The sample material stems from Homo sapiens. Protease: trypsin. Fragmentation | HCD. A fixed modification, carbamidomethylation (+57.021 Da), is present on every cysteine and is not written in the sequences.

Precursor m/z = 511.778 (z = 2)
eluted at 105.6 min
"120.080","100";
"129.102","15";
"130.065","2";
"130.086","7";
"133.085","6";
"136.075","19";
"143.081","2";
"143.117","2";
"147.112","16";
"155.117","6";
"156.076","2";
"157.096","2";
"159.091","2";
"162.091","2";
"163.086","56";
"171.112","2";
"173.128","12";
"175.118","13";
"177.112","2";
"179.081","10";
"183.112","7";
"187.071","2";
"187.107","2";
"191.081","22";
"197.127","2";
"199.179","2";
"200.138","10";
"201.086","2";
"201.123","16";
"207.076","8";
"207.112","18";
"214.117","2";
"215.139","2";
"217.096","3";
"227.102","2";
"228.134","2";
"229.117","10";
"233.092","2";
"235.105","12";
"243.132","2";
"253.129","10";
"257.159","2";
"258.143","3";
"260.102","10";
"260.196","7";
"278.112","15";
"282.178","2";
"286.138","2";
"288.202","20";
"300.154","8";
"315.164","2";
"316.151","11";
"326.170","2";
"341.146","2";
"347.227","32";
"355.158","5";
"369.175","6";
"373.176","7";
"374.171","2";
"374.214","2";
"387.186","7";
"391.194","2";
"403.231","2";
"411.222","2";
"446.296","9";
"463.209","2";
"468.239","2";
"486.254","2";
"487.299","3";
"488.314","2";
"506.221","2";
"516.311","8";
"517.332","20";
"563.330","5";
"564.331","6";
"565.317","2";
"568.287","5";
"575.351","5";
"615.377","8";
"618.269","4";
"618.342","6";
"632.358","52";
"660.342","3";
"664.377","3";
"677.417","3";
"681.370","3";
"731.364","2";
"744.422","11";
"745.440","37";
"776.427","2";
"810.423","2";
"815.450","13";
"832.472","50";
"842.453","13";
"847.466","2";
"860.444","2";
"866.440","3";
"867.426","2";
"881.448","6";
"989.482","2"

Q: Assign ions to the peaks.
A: y1 (147.112), y2 (260.196), y3 (347.227), y4 (446.296), y5 (517.332), y6 (632.358), y7 (745.440), y8 (832.472), b1 (191.081), b2 (278.112), b3 (391.194), b4 (506.221), y1-H2O (129.102), y1-NH3 (130.086), y4-NH3++ (215.139), y8-NH3 (815.450), b2-H2O (260.102), a1 (163.086), int AV-CO (143.117), int AV (171.112), int SL-CO (173.128), int SL-H2O (183.112), int DA (187.071), int VS (187.107), int SL (201.123), int LD (229.117), int AVS (258.143), int DAV (286.138), int LDA (300.154), int SLD (316.151), int SLDA (387.186), imm F (120.080)

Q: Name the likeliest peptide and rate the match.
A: [+43.0058]-FSLDAVSLK - almost certain

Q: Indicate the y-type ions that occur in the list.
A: y1, y2, y3, y4, y5, y6, y7 and y8.

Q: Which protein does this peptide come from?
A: Cytoplasmic dynein 1 light intermediate chain 1 (DYNC1LI1, Q9Y6G9), residues 134 to 142.